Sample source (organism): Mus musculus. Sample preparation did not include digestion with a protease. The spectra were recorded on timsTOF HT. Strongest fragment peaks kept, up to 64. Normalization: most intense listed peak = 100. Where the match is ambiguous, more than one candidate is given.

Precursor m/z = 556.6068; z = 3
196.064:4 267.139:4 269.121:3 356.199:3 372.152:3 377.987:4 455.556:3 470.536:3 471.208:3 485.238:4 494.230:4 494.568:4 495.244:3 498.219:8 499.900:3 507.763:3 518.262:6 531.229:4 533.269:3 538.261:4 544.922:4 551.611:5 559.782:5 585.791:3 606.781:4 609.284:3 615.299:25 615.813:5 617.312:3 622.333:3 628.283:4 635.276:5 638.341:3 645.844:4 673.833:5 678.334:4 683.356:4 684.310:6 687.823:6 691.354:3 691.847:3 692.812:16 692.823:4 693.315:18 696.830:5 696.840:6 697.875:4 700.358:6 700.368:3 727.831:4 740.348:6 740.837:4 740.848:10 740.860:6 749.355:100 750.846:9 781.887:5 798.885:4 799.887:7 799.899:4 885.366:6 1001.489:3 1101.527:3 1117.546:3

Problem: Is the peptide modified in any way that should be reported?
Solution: No.

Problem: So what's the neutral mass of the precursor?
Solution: From (m/z − 1.00728) × 3 we get 1666.799 Da.

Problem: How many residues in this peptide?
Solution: 14 amino acid residues.

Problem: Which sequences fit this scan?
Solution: AVLENQKYSHTQYS - 99%

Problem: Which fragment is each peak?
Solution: 749.355 = y12++, 693.315 = y11++ isotope, 692.812 = y11++, 740.848 = y12-H2O++ isotope, 498.219 = y4+, 740.348 = y12-H2O++, 684.310 = y11-NH3++, 700.358 = b12++, 885.366 = y7+, 781.887 = b13++, 635.276 = y5+, 628.283 = y10++, 798.885 = y13++, 740.837 = y12-NH3++, 485.238 = internal LENQ, 585.791 = b10++, 372.152 = internal ENQ, 691.354 = b12-H2O++, 691.847 = b12-NH3++, 499.900 = y12+++